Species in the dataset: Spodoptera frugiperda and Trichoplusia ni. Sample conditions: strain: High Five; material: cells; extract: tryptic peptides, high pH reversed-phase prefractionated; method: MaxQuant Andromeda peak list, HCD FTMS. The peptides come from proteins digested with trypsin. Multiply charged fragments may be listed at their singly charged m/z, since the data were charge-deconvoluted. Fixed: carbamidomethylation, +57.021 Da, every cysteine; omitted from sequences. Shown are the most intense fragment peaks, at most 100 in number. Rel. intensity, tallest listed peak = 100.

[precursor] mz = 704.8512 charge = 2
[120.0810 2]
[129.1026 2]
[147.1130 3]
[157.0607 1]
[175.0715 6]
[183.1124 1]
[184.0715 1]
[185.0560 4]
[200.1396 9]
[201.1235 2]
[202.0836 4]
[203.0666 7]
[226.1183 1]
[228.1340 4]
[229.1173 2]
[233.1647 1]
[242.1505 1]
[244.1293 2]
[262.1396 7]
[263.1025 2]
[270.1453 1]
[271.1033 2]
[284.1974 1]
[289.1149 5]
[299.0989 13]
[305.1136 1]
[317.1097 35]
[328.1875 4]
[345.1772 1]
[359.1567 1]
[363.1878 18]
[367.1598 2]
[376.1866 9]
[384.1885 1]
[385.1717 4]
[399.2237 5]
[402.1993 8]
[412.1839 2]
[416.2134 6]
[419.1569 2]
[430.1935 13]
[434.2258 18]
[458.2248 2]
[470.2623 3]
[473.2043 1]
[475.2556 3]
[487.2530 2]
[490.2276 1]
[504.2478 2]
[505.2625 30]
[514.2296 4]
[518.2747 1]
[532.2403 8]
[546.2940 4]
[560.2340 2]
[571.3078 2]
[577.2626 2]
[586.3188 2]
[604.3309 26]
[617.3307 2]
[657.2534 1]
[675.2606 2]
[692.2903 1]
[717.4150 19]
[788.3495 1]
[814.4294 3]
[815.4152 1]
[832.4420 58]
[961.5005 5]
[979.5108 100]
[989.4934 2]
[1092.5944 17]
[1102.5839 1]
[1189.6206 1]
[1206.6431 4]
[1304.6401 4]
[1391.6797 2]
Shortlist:
1. DSNLFDIVAATDK | 99%
Modified residues: none; Theoretical neutral mass: 1407.6882 Da; Mass error: -0.2 ppm; Intensity explained: 89%; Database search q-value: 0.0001; Protein: Elongator complex protein 2 (LOC113504443, A0A7E5WQA6); Location: 620-632; Organism: Trichoplusia ni
Labelled peaks: 979.5108 is y9, 832.4420 is y8, 317.1097 is b3, 505.2625 is y5, 604.3309 is y6, 717.4150 is y7, 434.2258 is y4, 363.1878 is y3, 1092.5944 is y10, 299.0989 is b3-H2O, 430.1935 is b4, 200.1396 is int NL-CO, 376.1866 is int LFD, 402.1993 is a4, 203.0666 is b2, 262.1396 is y2, 175.0715 is a2, 416.2134 is y4-H2O, 961.5005 is y9-H2O, 289.1149 is a3, 399.2237 is int DIVA, 1206.6431 is y11, 328.1875 is int DIV, 228.1340 is int NL, 202.0836 is int SN, 185.0560 is b2-H2O, 475.2556 is int FDIV, 147.1130 is y1, 814.4294 is y8-H2O, 487.2530 is y5-H2O, 675.2606 is b6-NH3, 577.2626 is b5, 120.0810 is F immonium, 412.1839 is b4-H2O, 560.2340 is b5-NH3, 244.1293 is y2-H2O, 129.1026 is y1-H2O, 229.1173 is int DI, 263.1025 is int FD, 201.1235 is int DI-CO, 586.3188 is y6-H2O, 815.4152 is y8-NH3, 184.0715 is int SN-H2O, 692.2903 is b6, 359.1567 is int AATD, 284.1974 is int IVA, 1189.6206 is y11-NH3, 788.3495 is b7-NH3, 345.1772 is y3-H2O, 242.1505 is int VAA, 490.2276 is int NLFD